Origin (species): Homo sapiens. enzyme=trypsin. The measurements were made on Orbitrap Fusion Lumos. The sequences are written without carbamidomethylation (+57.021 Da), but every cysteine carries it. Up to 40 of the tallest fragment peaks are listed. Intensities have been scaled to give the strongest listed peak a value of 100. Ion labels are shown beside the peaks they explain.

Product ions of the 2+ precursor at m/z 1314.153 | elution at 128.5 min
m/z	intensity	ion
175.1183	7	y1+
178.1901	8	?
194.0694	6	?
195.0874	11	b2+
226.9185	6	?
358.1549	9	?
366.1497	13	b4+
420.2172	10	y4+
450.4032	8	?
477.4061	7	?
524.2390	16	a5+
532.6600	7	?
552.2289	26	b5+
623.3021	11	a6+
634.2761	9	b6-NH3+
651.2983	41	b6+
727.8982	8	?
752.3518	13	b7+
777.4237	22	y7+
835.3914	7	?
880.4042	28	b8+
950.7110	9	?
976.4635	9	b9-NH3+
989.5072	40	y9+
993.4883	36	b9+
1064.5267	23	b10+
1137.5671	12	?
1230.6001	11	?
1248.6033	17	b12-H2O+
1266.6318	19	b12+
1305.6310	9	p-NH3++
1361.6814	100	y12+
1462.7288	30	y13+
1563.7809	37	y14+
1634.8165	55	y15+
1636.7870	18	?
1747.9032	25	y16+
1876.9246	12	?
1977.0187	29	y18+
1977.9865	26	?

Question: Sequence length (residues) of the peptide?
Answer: 24 residues.

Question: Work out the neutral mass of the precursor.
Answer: 2626.291 Da, which is the difference m/z − 1.00728 multiplied by 2.

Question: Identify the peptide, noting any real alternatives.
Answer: GHNGWVTQIATTPQFPDMILSASR (prob. 0.99)

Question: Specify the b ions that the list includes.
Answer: b2, b4, b5, b6, b7, b8, b9, b10 and b12.

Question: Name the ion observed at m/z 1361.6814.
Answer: m/z 1361.6814 = y12+; the last 12 residues (PQFPDMILSASR), charge 1+.

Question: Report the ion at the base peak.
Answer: Peak m/z 1361.6814 -> y12+: the last 12 residues (PQFPDMILSASR), charge 1+.

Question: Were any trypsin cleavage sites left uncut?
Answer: No.